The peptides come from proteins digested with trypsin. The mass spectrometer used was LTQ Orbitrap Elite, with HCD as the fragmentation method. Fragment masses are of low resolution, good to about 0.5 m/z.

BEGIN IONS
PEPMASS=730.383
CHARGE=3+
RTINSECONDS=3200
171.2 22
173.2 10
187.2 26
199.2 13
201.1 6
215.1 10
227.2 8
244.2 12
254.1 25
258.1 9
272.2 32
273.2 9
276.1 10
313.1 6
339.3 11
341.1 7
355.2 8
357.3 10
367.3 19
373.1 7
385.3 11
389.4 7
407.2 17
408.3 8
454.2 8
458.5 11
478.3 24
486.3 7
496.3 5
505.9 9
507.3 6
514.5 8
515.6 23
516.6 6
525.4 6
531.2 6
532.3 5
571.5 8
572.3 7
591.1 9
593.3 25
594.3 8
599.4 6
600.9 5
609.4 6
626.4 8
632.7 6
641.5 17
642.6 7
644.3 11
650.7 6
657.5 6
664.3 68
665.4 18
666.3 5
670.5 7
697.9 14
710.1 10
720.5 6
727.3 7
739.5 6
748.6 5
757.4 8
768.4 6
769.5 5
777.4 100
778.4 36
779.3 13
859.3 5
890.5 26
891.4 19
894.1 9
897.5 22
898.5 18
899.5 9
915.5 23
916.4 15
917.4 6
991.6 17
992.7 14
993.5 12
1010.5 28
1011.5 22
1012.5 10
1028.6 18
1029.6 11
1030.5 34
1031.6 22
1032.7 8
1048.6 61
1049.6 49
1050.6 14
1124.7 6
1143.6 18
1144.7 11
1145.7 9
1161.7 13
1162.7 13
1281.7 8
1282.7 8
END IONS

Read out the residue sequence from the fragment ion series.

For the precursor at m/z 730.383 in charge state 3+, the neutral mass is 2188.127 Da.

Here is the y series, read from the C-terminus and starting from water plus a proton (19.018):
y2 276.1: +257.1 = a gap (could be A + W, or E + K/Q, or R + T, in either order)
y3 407.2: +131.1 = M
y4 478.3: +71.1 = A
y5 593.3: +115.0 = D
y6 664.3: +71.0 = A
y7 777.4: +113.1 = L/I
y8 890.5: +113.1 = L/I
y9 991.6: +101.1 = T
y10 1048.6: +57.0 = G
y11 1161.7: +113.1 = L/I
Last y ion to whole peptide (MH+): 1027.4 = a gap, left open

b series, N-terminal residue first, counted from a proton (1.007):
b2 171.2: +170.2 = a gap (could be A + V, or G + L/I, in either order)
b3 272.2: +101.0 = T
b4 385.3: +113.1 = L/I
b(n) 657.5: +272.2 = a gap, left open
b(n) 915.5: +258.0 = a mass that would fit E + E
b(n) 1028.6: +113.1 = L/I

Reading, N- to C-terminus: [gap 170.2]TL[gap 272.2][gap 258.0]LLGTLLADAM[gap 257.1] (unresolved stretches are given as masses). Mass does not tell L from I, so L stands for either.

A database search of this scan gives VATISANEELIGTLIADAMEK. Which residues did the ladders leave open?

VA accounts for the 170.2 gap (calc. 170.106).
SAN accounts for the 272.2 gap (calc. 272.112).
EE accounts for the 258.0 gap (calc. 258.085).
EK accounts for the 257.1 gap (calc. 257.138).
Calculated mass 2188.130 Da; observed 2188.127 Da.

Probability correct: 0.99
Explained peaks:
777.4: y7
664.3: y6
1048.6: y10
1049.6: y10 isotope
778.4: y7 isotope
272.2: b3
1010.5: b10-H2O or y19^2
890.5: y8
593.3: y5
478.3: y4
915.5: b9
171.2: b2
897.5: b9-H2O
367.3: b4-H2O
1028.6: b10
665.4: y6 isotope
1143.6: y11-H2O
407.2: y3
991.6: y9
641.5: b13-H2O^2
916.4: b9 isotope
697.9: b14-H2O^2
1161.7: y11
244.2: a3
385.3: b4
1029.6: b10 isotope
1144.7: y11-H2O isotope
357.3: a4
276.1: y2
505.9: b10-H2O^2
258.1: y2-H2O
594.3: y5 isotope
571.5: b11^2
1281.7: b13-H2O
657.5: b7
768.4: b8-H2O
496.3: y9^2